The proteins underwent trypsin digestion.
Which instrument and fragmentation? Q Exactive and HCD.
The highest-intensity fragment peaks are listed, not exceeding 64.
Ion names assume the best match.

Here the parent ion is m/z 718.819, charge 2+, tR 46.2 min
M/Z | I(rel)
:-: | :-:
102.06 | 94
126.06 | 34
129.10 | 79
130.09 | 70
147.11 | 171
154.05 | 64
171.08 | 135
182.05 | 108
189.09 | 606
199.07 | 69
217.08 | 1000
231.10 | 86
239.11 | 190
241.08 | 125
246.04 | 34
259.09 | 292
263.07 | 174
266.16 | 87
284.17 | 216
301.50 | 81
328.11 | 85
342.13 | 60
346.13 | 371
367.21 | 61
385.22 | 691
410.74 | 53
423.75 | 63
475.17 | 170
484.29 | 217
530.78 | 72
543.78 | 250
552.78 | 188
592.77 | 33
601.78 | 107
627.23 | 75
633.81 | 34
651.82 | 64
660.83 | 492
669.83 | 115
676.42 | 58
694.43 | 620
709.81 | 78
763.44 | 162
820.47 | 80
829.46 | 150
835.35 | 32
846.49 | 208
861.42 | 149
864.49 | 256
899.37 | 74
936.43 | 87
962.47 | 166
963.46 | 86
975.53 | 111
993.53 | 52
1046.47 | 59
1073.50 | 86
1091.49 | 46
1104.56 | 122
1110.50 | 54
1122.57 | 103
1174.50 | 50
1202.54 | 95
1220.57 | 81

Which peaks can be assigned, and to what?
147.11 (y(1)+ +K) | 284.17 (y(2)+ +H) | 385.22 (y(3)+ +T) | 484.29 (y(4)+ +V) | 694.43 (y(6)+ +PL) | 861.42 (y(7)+ +S(ph)) | 962.47 (y(8)+ +T) | 217.08 (b(2)+ +SE) | 346.13 (b(3)+ +E) | 475.17 (b(4)+ +E) | 129.10 (y(1)-H2O+) | 130.09 (y(1)-NH3+) | 266.16 (y(2)-H2O+) | 367.21 (y(3)-H2O+) | 676.42 (y(6)-H2O+) | 763.44 (y(7)-H3PO4+) | 864.49 (y(8)-H3PO4+) | 993.53 (y(9)-H3PO4+) | 1073.50 (y(9)-H2O+) | 1122.57 (y(10)-H3PO4+) | 1202.54 (y(10)-H2O+) | 601.78 (y(10)-H2O++) | 199.07 (b(2)-H2O+) | 328.11 (b(3)-H2O+) | 189.09 (a(2)+) | 669.83 (prec-H3PO4++) | 709.81 (prec-H2O++) | 231.10 (ET internal) | 239.11 (TH internal) | 241.08 (EE-H2O internal) | 259.09 (EE internal) | 102.06 (imm(E))

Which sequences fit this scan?
SEEETS(ph)PLVTHK (99%)

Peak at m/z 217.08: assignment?
That peak, m/z 217.08, is b(2)+: the first 2 residues (SE), charge 1+.

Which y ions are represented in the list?
y1, y2, y3, y4, y6, y7 and y8.